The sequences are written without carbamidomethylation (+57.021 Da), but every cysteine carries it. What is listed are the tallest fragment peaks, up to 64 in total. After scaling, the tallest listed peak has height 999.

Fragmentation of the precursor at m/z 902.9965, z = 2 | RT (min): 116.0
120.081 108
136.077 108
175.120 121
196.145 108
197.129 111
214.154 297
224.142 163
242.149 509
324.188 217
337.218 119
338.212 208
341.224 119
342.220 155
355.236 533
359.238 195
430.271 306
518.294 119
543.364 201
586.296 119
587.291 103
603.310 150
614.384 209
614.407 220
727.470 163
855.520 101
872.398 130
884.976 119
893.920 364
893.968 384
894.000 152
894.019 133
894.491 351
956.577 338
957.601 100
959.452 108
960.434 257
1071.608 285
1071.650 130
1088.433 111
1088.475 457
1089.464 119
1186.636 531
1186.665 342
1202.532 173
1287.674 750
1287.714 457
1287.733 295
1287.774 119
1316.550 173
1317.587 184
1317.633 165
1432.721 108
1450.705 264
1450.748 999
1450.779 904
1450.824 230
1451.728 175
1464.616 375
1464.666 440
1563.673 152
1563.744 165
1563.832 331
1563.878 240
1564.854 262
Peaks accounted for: y1+ (175.120) | y3+ (359.238) | y4+ (430.271) | y5+ (543.364) | y6+ (614.407) | y7+ (727.470) | y8+ (855.520) | y9+ (956.577) | y10+ (1071.608) | y11+ (1186.636) | y12+ (1287.674) | y13+ (1450.748) | y14+ (1563.832) | b2+ (242.149) | b3+ (355.236) | b4+ (518.294) | y3-NH3+ (342.220) | y13-H2O+ (1432.721) | b2-H2O+ (224.142) | b3-H2O+ (337.218) | b3-NH3+ (338.212) | a2+ (214.154) | precursor-H2O++ (894.000) | precursor-NH3++ (894.491) | Imm-Y (136.077)
Peptide call: QLIYTDDTQLALAALR
Reliability: 99%
Chemical formula: C80H133N21O26 | Theoretical neutral mass: 1803.9731 Da | Precursor error: +3.0 ppm | Matched intensity: 46% | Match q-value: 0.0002 | Precursor neutral mass: 1803.978 Da | Order taken from the database: Q1-L2, A14-L15

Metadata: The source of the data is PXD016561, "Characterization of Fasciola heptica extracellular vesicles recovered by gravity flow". The sample was prepared from Fasciola hepatica. The study characterises the protein cargo of extracellular vesicles released in vitro by adult Fasciola hepatica and isolated by a gravity flow dialysis method, comparing it with vesicles from differential centrifugation, and tests their immunomodulatory effects on murine dendritic cells. The deposited data are a shotgun proteomics identification of the gravity-flow vesicles. Sample details: material: extracellular vesicles from excretory-secretory products; time: adult stage, 5 h culture; extract: gravity flow dialysis isolation. Digestion was done with trypsin.